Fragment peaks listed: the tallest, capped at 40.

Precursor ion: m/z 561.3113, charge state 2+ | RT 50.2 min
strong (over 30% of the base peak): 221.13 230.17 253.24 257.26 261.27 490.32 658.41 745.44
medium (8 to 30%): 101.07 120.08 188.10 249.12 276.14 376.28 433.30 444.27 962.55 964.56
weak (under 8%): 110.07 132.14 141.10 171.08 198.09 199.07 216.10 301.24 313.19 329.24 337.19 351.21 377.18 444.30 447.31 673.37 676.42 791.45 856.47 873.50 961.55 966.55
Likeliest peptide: TFQSPAGGK[+229.1629], probability 0.99
Chemical formula: C47[13C]4H81N12[15N]O15; Calculated mass: 1120.6080 Da; Intensity explained: 48%; Bond coverage: 6 of 8; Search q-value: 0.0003; Protein match: Nucleolin (MGAL_10B047439, A0A8B6EPX2); Protein's organism: Mytilus galloprovincialis; Neutral mass: 1120.608 Da
Peak annotations: 376.28 = y1, 433.30 = y2, 490.32 = y3, 658.41 = y5, 745.44 = y6, 873.50 = y7, 249.12 = b2, 377.18 = b3, 856.47 = y7-17, 221.13 = a2, 101.07 = immonium Q, 120.08 = immonium F, 230.17 = whole tag

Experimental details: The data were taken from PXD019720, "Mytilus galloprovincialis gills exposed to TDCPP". Taxonomy: Mytilus galloprovincialis. The sample: run type: fraction series; material: gills; mixed conditions: control, solvent control (acetone) and TDCPP 10 µg/L at 7 and 28 days; extract: high pH reversed-phase peptide fraction; fraction: fraction 4. Proteolysis was carried out with trypsin. Acquisition was done on LTQ Orbitrap Elite.